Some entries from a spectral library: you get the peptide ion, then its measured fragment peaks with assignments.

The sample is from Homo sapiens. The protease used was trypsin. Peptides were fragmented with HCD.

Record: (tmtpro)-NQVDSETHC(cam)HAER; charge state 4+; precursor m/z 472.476
mass=136.039, height=14
mass=139.050, height=13
mass=156.077, height=8
mass=158.092, height=13 (y1-NH3)
mass=167.045, height=12
mass=175.119, height=88 (y1)
mass=181.061, height=11
mass=183.113, height=11
mass=184.072, height=12
mass=198.087, height=10
mass=209.055, height=20
mass=209.103, height=12
mass=226.082, height=27
mass=227.841, height=33
mass=238.118, height=9
mass=239.114, height=11
mass=243.108, height=20
mass=256.632, height=10 (y4++)
mass=263.102, height=18
mass=266.113, height=16
mass=270.102, height=9
mass=272.171, height=8
mass=279.145, height=8
mass=280.129, height=16
mass=281.070, height=10
mass=298.097, height=25
mass=304.161, height=15 (y2)
mass=308.124, height=8
mass=323.224, height=48
mass=336.647, height=15 (y5++)
mass=364.252, height=10
mass=375.198, height=36 (y3)
mass=405.176, height=25 (y6++)
mass=423.724, height=18
mass=432.728, height=13
mass=439.711, height=8
mass=449.453, height=8
mass=449.702, height=10
mass=455.700, height=23 (y7++)
mass=463.711, height=9
mass=463.965, height=8
mass=464.215, height=10
mass=466.277, height=8
mass=467.280, height=11
mass=477.564, height=16
mass=477.898, height=20
mass=495.229, height=9 (y4-NH3)
mass=507.273, height=9
mass=509.903, height=14
mass=512.256, height=64 (y4)
mass=515.905, height=49
mass=516.239, height=65
mass=519.234, height=13
mass=548.928, height=34
mass=552.254, height=10
mass=585.939, height=12
mass=612.746, height=9
mass=636.316, height=14
mass=655.259, height=7 (y5-NH3)
mass=672.286, height=100 (y5)
mass=695.293, height=9
mass=719.352, height=8
mass=809.344, height=25 (y6)
mass=910.392, height=10 (y7)
How sure: 99%

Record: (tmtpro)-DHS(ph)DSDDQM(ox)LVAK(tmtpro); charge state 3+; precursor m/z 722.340
mass=175.119, height=4
mass=227.840, height=10
mass=230.170, height=7
mass=233.131, height=5
mass=233.180, height=3
mass=244.093, height=3 (DQ internal)
mass=305.214, height=8 (intact tag)
mass=371.178, height=10 (b4-H3PO4++)
mass=388.287, height=3
mass=405.688, height=4
mass=414.693, height=6 (b5-H3PO4++)
mass=420.166, height=5 (b4++)
mass=420.241, height=20 (b1)
mass=451.319, height=36 (y1)
mass=463.202, height=5
mass=472.207, height=13 (b6-H3PO4++)
mass=512.190, height=3 (b6-H2O++)
mass=520.714, height=11
mass=521.195, height=10 (b6++)
mass=521.353, height=6
mass=522.356, height=100 (y2)
mass=529.229, height=5
mass=529.304, height=4 (a2)
mass=529.720, height=37 (b7-H3PO4++)
mass=538.233, height=16
mass=557.299, height=10 (b2)
mass=569.701, height=4 (b7-H2O++)
mass=578.216, height=6
mass=578.708, height=29 (b7++)
mass=579.751, height=7
mass=584.744, height=8
mass=587.221, height=22
mass=593.248, height=3
mass=593.749, height=37 (b8-H3PO4++)
mass=613.274, height=4
mass=620.420, height=4
mass=621.424, height=52 (y3)
mass=626.263, height=4
mass=626.320, height=5 (b3-H3PO4)
mass=628.740, height=9
mass=633.732, height=11 (b8-H2O++)
mass=635.267, height=12
mass=639.199, height=4
mass=642.738, height=43 (b8++)
mass=658.261, height=5
mass=658.754, height=6
mass=667.267, height=28 (b9-H3PO4++)
mass=668.348, height=4
mass=677.812, height=4
mass=684.256, height=9
mass=707.250, height=8 (b9-H2O++)
mass=716.255, height=37 (b9++)
mass=734.508, height=22 (y4)
mass=741.347, height=7 (b4-H3PO4)
mass=772.796, height=6 (b10++)
mass=817.546, height=6 (y5-CH4SO)
mass=943.406, height=7 (b6-H3PO4)
mass=1040.423, height=3
mass=1058.433, height=14 (b7-H3PO4)
mass=1156.410, height=6 (b7)
mass=1186.489, height=5 (b8-H3PO4)
mass=1282.637, height=5
mass=1283.635, height=5
mass=1289.655, height=6
How sure: 99%